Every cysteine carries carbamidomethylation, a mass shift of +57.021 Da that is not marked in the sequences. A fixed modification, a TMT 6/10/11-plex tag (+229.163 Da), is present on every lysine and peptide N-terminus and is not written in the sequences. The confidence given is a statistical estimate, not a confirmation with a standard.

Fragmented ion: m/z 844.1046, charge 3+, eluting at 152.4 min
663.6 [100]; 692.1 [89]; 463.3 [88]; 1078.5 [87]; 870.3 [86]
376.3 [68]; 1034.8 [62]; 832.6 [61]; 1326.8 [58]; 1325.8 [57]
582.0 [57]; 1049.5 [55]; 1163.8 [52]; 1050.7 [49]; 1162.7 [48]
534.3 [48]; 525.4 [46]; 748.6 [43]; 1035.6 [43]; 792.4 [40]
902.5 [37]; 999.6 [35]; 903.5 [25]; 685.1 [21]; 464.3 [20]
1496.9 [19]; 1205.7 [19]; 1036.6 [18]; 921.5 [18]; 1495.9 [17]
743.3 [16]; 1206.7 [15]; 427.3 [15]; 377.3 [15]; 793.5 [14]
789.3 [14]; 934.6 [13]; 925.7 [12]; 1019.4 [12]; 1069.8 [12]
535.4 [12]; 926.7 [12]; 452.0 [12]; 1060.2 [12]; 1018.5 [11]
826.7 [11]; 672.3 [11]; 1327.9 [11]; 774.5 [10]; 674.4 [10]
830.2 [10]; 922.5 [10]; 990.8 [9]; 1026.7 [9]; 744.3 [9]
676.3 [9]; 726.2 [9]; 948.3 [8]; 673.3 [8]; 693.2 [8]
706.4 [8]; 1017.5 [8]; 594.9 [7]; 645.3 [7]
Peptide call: ESDIDLFLYGLNEEEASK 0.99
Mods: only the fixed ones
Elemental formula: C107[13C]8H178N22[15N]2O39
Monoisotopic mass: 2529.2892 Da
Precursor mass error: +1.1 ppm
Bond coverage: 14 of 17
Protein match: Ankyrin repeat protein (PAPYR_10338, A0ABQ8U654)
Location: 152-169
Labelled peaks: 663.6 b9^2; 692.1 b10^2; 463.3 y2; 870.3 b13^2; 376.3 y1; 1034.8 b16^2; 1326.8 b9+i; 1325.8 b9; 1049.5 b7; 1162.7 b8; 534.3 y3; 748.6 b11^2; 792.4 y5; 902.5 b6; 903.5 b6+i; 685.1 y10^2; 464.3 y2+i; 1496.9 b11+i; 1205.7 y9; 921.5 y6; 1495.9 b11; 1206.7 y9+i; 377.3 y1+i; 793.5 y5+i; 789.3 b5; 934.6 b14^2; 535.4 y3+i; 1018.5 y7-NH3; 774.5 y5-H2O; 674.4 b4; 922.5 y6+i; 1017.5 y7-H2O; 645.3 y4-H2O

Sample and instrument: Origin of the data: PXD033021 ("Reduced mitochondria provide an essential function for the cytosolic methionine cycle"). The biological source of the sample is Paratrimastix pyriformis. The sample: material: cells; tmt channels: differential centrifugation subcellular fractions (LOPIT). Protease for the digest: trypsin. Spectra were recorded on Orbitrap Fusion using CID fragmentation. Fragments were measured at unit resolution, so match them within 0.5 m/z.